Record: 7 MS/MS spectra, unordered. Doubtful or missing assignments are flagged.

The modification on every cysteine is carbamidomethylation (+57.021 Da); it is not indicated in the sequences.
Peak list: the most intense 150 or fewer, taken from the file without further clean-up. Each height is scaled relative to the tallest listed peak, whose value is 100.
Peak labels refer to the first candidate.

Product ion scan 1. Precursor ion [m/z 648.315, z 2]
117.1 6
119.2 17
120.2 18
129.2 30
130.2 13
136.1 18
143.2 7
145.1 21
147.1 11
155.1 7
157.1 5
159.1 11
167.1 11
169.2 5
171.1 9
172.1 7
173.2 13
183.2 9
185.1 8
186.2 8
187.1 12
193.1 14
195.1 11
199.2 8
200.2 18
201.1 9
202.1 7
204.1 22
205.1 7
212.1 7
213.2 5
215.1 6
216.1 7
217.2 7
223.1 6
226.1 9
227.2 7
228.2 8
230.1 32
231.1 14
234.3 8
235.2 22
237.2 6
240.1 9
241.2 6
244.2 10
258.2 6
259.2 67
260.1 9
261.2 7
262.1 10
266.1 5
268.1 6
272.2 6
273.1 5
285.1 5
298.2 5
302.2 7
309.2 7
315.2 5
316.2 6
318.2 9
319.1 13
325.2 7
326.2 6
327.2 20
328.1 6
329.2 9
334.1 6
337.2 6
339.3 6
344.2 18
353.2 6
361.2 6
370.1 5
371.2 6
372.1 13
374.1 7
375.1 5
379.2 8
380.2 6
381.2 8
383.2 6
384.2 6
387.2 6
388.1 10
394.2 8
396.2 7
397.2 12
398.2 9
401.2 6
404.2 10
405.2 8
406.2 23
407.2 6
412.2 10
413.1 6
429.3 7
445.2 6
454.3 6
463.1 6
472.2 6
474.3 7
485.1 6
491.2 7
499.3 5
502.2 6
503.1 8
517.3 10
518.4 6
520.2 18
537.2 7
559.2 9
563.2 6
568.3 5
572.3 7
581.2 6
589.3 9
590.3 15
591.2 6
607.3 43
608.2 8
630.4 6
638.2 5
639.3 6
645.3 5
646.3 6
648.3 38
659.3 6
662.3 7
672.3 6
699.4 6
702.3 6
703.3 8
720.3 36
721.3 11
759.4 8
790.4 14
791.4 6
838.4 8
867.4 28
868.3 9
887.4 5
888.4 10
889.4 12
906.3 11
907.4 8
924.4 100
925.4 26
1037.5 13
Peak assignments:
147.1 → y1 +K
204.1 → y2 +G
319.1 → y3 +N(deam)
406.2 → y4 +S
520.2 → y5 +N
607.3 → y6 +S
720.3 → y7 +L
867.4 → y8 +F
924.4 → y9 +G
1037.5 → y10 +I
145.1 → b2 +SG
259.2 → b3 +N
372.1 → b4 +I
129.2 → y1-H2O
187.1 → y2-NH3
388.1 → y4-H2O
589.3 → y6-H2O
590.3 → y6-NH3
702.3 → y7-H2O
703.3 → y7-NH3
412.2 → b5-NH3
672.3 → b7-NH3
759.4 → b8-NH3
117.1 → a2
344.2 → a4
401.2 → a5
120.2 → imm(F)
407.2 → y4 isotope
591.2 → y6-NH3 isotope
608.2 → y6 isotope
721.3 → y7 isotope
868.3 → y8 isotope
925.4 → y9 isotope
Call: SGNIGFLSNSN(deam)GK
Est. probability: 98%

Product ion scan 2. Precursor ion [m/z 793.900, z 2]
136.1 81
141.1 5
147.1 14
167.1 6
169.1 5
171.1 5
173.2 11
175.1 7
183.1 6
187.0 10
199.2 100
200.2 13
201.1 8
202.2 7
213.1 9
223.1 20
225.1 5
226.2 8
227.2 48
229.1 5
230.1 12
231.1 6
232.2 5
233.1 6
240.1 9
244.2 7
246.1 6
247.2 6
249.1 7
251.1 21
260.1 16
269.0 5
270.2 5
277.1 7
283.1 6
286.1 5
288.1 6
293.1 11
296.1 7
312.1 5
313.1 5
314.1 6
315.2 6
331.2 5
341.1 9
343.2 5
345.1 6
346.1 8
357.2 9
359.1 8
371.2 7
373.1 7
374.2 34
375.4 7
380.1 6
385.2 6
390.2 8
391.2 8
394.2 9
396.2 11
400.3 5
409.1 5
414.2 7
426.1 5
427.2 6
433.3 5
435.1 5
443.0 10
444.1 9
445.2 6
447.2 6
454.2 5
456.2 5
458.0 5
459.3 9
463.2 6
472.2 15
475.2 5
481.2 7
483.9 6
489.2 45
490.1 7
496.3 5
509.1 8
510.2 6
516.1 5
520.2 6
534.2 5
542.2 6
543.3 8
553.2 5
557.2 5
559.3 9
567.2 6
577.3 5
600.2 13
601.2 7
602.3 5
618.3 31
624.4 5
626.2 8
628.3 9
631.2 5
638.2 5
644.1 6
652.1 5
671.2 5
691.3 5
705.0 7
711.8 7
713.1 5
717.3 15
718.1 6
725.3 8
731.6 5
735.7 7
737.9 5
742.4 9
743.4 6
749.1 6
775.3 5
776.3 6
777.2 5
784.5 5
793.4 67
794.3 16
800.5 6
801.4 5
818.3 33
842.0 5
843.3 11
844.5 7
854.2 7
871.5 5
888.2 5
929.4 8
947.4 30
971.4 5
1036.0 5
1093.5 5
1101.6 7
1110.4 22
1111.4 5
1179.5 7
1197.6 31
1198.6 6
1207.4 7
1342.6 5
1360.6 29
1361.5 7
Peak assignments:
147.1 → y1 +K
260.1 → y2 +I
374.2 → y3 +N
489.2 → y4 +N(deam)
618.3 → y5 +E
717.3 → y6 +V
359.1 → y6 2+
818.3 → y7 +T
947.4 → y8 +E
1110.4 → y9 +Y
1197.6 → y10 +S
1360.6 → y11 +Y
227.2 → b2 +II
390.2 → b3 +Y
357.2 → y3-NH3
472.2 → y4-NH3
600.2 → y5-H2O
929.4 → y8-H2O
1179.5 → y10-H2O
1342.6 → y11-H2O
459.3 → b4-H2O
199.2 → a2
136.1 → imm(Y)
490.1 → y4 isotope
718.1 → y6 isotope
1111.4 → y9 isotope
1198.6 → y10 isotope
1361.5 → y11 isotope
Call: IIYSYETVEN(deam)NIK
Est. probability: 80%
Runners-up: IIYSYETVENN(deam)IK (prob. 15%)
These differ only in where the modification sits.

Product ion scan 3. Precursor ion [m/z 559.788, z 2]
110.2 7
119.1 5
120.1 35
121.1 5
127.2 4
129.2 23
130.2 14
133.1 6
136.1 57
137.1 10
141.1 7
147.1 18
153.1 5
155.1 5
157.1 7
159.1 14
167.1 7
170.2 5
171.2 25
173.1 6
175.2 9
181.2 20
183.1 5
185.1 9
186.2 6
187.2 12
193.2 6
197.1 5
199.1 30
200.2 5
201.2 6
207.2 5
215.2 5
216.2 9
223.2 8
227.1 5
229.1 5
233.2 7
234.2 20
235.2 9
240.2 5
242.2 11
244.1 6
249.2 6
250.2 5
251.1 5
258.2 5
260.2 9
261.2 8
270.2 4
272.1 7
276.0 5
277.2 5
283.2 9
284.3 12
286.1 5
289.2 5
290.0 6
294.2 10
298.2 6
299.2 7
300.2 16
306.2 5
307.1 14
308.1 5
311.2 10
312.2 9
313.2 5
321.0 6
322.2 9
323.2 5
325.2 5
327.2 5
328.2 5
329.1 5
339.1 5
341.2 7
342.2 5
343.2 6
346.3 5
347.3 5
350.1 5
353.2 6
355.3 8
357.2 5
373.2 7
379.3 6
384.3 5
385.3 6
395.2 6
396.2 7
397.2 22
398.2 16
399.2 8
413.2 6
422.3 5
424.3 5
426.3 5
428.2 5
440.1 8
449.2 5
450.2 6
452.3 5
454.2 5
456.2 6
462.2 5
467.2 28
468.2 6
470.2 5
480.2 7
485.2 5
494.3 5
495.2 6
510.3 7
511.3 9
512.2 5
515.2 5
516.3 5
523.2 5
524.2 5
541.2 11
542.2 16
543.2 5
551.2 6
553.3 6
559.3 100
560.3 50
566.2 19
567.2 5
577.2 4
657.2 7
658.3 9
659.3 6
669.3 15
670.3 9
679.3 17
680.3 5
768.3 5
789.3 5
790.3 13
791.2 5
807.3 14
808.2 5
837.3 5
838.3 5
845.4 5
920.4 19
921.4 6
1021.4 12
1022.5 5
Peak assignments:
147.1 → y1 +K
307.1 → y2 +C
467.2 → y3 +C
566.2 → y4 +V
679.3 → y5 +L
807.3 → y6 +Q
920.4 → y7 +I
1021.4 → y8 +T
199.1 → b2 +PT
312.2 → b3 +I
440.1 → b4 +Q
553.3 → b5 +L
449.2 → y3-H2O
450.2 → y3-NH3
181.2 → b2-H2O
294.2 → b3-H2O
171.2 → a2
468.2 → y3 isotope
567.2 → y4 isotope
680.3 → y5 isotope
808.2 → y6 isotope
921.4 → y7 isotope
1022.5 → y8 isotope
Call: PTIQLVCCK
Est. probability: 99%

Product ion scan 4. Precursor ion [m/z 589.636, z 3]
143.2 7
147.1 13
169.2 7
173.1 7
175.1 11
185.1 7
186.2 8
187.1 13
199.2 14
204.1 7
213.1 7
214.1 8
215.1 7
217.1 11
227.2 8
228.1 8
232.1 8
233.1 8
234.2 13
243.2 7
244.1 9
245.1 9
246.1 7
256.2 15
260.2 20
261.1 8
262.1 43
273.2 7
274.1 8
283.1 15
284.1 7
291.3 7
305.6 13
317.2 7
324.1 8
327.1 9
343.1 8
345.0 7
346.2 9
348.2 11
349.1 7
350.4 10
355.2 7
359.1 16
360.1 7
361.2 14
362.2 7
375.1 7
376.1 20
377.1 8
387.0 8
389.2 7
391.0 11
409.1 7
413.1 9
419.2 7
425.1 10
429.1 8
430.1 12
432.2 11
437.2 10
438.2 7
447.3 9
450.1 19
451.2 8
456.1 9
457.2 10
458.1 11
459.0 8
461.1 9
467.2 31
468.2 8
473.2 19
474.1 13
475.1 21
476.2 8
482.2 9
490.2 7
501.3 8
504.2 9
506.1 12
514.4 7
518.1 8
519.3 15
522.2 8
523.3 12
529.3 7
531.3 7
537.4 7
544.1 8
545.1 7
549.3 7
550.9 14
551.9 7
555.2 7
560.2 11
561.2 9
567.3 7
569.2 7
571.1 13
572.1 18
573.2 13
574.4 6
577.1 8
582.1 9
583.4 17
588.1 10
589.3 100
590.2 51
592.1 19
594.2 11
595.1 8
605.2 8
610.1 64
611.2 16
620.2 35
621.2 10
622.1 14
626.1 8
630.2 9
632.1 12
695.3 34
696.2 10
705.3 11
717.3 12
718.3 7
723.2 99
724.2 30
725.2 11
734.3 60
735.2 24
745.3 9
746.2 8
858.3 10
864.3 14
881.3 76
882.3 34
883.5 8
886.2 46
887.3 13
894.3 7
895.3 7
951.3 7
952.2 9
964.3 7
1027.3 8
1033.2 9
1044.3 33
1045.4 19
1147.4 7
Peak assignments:
147.1 → y1 +K
260.2 → y2 +L
359.1 → y3 +V
473.2 → y4 +N
620.2 → y5 +F
734.3 → y6 +N
881.3 → y7 +F
1044.3 → y8 +Y
450.1 → b4
610.1 → b5 +C
305.6 → b5 2+
723.2 → b6 +I
886.2 → b7 +Y
1147.4 → b9 +FN
456.1 → y4-NH3
432.2 → b4-H2O
592.1 → b5-H2O
582.1 → a5
695.3 → a6
705.3 → b6-H2O or b11 2+
611.2 → b5 isotope
621.2 → y5 isotope
724.2 → b6 isotope
735.2 → y6 isotope
882.3 → y7 isotope
887.3 → b7 isotope
1045.4 → y8 isotope
Call: KGTYCIYFNFNVLK
Est. probability: 99%

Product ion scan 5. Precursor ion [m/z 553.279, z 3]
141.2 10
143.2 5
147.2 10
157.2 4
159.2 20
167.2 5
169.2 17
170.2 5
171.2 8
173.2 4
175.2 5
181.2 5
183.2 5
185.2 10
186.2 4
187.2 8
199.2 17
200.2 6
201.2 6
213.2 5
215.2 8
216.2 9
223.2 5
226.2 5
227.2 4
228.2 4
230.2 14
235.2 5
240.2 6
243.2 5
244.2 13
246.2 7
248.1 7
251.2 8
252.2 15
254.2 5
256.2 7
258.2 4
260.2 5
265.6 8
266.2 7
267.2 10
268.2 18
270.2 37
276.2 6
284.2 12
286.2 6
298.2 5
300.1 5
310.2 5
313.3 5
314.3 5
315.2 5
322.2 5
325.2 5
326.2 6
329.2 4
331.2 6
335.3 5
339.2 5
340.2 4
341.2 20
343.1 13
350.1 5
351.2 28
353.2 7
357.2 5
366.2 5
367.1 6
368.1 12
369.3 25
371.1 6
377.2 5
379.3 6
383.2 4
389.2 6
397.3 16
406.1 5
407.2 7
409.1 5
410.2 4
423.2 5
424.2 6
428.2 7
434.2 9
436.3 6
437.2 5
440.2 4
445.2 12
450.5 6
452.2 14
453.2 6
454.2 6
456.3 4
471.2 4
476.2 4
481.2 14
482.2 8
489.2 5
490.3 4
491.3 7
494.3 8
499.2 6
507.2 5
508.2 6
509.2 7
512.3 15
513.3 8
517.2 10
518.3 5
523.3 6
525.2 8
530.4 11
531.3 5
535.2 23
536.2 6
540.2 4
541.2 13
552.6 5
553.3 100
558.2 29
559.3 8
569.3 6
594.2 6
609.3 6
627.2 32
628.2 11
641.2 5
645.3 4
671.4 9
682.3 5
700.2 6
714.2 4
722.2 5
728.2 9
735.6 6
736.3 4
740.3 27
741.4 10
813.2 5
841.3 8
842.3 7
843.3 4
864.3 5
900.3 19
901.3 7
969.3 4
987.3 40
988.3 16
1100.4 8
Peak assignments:
260.2 → y2 +IK
397.3 → y3 +H
512.3 → y4 +D
627.2 → y5 +D
740.3 → y6 +I
900.3 → y7 +C
987.3 → y8 +S
1100.4 → y9 +L
331.2 → b3 +SKD
445.2 → b4 +N
558.2 → b5 +I
671.4 → b6 +L
199.2 → y3 2+ or b2-NH3
559.3 → b5 isotope
628.2 → y5 isotope
741.4 → y6 isotope
901.3 → y7 isotope
988.3 → y8 isotope
Call: SKDNILSCIDDHIK
Est. probability: 99%

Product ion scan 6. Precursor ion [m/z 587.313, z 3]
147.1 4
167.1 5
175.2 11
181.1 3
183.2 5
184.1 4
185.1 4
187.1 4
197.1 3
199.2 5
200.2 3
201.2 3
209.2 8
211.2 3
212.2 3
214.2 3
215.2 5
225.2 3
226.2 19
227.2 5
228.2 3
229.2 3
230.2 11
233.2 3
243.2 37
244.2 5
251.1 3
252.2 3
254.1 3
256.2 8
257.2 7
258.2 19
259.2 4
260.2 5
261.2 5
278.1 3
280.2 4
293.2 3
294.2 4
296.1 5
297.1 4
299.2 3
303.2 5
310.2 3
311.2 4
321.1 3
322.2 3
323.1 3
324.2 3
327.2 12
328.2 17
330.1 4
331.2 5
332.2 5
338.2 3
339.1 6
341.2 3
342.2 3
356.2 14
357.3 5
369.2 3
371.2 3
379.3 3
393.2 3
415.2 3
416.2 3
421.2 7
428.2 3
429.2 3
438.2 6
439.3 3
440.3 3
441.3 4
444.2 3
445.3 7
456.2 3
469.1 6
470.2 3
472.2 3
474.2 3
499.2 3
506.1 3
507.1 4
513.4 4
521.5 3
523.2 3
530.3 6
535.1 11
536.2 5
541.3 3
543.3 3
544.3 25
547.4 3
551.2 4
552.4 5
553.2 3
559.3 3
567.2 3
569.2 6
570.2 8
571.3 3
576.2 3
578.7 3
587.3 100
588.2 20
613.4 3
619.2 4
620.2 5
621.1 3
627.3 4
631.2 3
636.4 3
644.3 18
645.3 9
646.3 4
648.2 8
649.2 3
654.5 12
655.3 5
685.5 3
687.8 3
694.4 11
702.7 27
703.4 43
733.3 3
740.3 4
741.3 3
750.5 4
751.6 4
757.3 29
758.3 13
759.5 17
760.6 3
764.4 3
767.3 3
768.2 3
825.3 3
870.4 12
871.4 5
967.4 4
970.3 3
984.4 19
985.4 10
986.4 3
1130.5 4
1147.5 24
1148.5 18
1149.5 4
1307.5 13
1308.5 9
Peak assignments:
175.2 → y1 +R
303.2 → y2 +K
416.2 → y3 +I
530.3 → y4 +N
644.3 → y5 +N
757.3 → y6 +L
870.4 → y7 +I
984.4 → y8 +N
1147.5 → y9 +Y
1307.5 → y10 +C
654.5 → y10 2+
702.7 → y11 2+ +P
469.1 → y11 3+
759.5 → y12 2+ +L
243.2 → b2 +NQ
356.2 → b3 +L
627.3 → y5-NH3
740.3 → y6-NH3
339.1 → b3-NH3
328.2 → a3
357.3 → b3 isotope
645.3 → y5 isotope
758.3 → y6 isotope
871.4 → y7 isotope
985.4 → y8 isotope
1148.5 → y9 isotope
1308.5 → y10 isotope
Call: NQLPCYNILNNIKR
Est. probability: 99%

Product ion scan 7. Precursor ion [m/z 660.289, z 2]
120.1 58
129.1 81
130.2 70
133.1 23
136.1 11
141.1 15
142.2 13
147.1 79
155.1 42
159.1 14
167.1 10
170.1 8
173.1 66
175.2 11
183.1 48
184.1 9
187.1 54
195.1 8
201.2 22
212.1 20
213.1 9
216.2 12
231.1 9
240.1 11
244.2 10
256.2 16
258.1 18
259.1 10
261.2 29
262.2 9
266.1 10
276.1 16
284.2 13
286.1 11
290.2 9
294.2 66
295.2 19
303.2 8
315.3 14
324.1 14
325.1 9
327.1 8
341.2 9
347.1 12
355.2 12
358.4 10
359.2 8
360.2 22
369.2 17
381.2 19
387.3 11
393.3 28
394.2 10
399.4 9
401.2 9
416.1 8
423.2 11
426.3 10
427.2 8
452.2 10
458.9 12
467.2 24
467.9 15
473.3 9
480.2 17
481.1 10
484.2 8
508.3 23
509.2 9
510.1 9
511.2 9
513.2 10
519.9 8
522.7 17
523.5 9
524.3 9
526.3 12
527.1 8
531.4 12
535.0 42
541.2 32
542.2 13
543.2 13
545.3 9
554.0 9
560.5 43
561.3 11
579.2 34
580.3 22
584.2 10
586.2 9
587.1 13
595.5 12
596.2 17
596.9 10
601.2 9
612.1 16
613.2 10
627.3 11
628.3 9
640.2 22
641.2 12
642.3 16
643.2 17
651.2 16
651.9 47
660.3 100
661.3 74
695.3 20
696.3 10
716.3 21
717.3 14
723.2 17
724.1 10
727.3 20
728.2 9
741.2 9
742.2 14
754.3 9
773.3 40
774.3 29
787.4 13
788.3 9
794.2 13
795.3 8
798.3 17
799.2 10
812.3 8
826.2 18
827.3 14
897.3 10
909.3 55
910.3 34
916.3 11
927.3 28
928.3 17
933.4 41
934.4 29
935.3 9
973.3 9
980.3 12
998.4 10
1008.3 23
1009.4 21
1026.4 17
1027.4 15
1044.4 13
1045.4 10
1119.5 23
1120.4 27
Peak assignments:
147.1 → y1 +K
294.2 → y2 +F
393.3 → y3 +V
508.3 → y4 +D
579.2 → y5 +A
716.3 → y6 +H
773.3 → y7 +G
933.4 → y8 +C
1119.5 → y10 +GE
560.5 → y10 2+
258.1 → b3 +EAG
741.2 → b7
812.3 → b8 +A
927.3 → b9 +D
1026.4 → b10 +V
129.1 → y1-H2O
276.1 → y2-H2O
183.1 → b2-H2O
240.1 → b3-H2O
369.2 → b4-H2O
586.2 → b6-H2O
723.2 → b7-H2O
794.2 → b8-H2O
909.3 → b9-H2O
1008.3 → b10-H2O
173.1 → a2
359.2 → a4
387.3 → b4 or y7 2+
651.2 → p-H2O 2+
120.1 → imm(F)
394.2 → y3 isotope
509.2 → y4 isotope
724.1 → b7-H2O isotope
795.3 → b8-H2O isotope
910.3 → b9-H2O isotope
928.3 → b9 isotope
934.4 → y8 isotope
Call: EAGECGHADVFK
Est. probability: 99%

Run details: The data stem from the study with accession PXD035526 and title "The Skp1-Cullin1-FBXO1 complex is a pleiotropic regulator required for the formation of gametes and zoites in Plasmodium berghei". Organism: Plasmodium berghei anka. The fragment scans are low resolution (about ±0.5 m/z).